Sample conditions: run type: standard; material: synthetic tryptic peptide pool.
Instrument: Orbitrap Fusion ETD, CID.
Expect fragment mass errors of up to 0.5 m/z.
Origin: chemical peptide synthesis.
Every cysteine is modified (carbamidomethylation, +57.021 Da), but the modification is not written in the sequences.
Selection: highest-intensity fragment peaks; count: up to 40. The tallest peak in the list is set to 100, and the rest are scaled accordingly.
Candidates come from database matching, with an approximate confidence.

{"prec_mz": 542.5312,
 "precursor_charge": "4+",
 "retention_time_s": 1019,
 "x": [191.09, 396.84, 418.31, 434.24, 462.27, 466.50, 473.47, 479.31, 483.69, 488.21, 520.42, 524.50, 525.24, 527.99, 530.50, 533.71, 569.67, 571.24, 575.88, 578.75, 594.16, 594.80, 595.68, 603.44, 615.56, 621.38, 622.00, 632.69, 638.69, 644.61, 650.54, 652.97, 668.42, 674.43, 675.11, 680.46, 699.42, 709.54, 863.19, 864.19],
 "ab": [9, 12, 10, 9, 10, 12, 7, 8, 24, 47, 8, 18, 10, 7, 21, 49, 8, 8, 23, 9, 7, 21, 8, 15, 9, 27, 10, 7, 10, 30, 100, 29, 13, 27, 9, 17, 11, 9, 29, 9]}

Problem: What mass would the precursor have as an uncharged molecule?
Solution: 2166.096 Da, where the mass equals 4 times (m/z − 1.00728).

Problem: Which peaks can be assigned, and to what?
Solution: 650.54 y17^3 | 863.19 y15^2 | 652.97 y11^2 | 575.88 y15^3 | 603.44 y10^2 | 578.75 b15^3 | 709.54 y12^2 | 191.09 a2 | 434.24 y4 | 571.24 y5 | 527.99 y13^3

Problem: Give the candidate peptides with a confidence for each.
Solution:
* AFSHGSYLVQHQKIHTGEK - 99%

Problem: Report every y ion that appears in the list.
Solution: y4, y5, y10, y11, y12, y13, y15 and y17.

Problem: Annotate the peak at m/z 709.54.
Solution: That peak, m/z 709.54, is y12^2: the last 12 residues (LVQHQKIHTGEK), charge 2+.